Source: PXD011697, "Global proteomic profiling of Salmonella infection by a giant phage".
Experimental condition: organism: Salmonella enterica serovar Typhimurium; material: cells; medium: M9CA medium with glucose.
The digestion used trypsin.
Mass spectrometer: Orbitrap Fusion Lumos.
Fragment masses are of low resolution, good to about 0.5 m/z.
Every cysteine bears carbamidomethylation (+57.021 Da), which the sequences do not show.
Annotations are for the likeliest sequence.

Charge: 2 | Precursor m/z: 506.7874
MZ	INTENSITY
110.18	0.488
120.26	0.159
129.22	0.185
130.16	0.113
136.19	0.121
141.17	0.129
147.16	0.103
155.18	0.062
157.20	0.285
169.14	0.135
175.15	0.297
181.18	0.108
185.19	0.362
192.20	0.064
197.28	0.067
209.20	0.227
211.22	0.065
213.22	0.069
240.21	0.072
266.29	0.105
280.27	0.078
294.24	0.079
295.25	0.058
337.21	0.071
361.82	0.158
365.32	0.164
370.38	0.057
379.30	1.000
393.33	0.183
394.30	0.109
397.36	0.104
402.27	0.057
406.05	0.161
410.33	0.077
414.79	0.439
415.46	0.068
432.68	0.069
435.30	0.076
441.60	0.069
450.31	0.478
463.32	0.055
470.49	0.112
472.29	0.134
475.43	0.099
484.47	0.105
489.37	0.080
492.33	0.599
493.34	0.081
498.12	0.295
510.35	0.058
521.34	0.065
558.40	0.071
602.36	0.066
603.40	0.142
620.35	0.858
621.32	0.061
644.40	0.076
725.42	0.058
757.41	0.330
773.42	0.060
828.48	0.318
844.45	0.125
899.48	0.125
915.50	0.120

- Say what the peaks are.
  175.15 = y1, 435.30 = y3, 492.33 = y4, 620.35 = y5, 757.41 = y6, 379.30 = y6^2, 828.48 = y7, 414.79 = y7^2, 899.48 = y8, 450.31 = y8^2, 185.19 = b2, 393.33 = b4, 521.34 = b5, 725.42 = b7, 602.36 = y5-H2O, 603.40 = y5-NH3, 157.20 = a2, 498.12 = precursor-H2O^2, 110.18 = imm(H), 120.26 = imm(F), 493.34 = y4+i, 621.32 = y5+i

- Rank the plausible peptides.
  LAAHQGFLR
Match probability: 0.99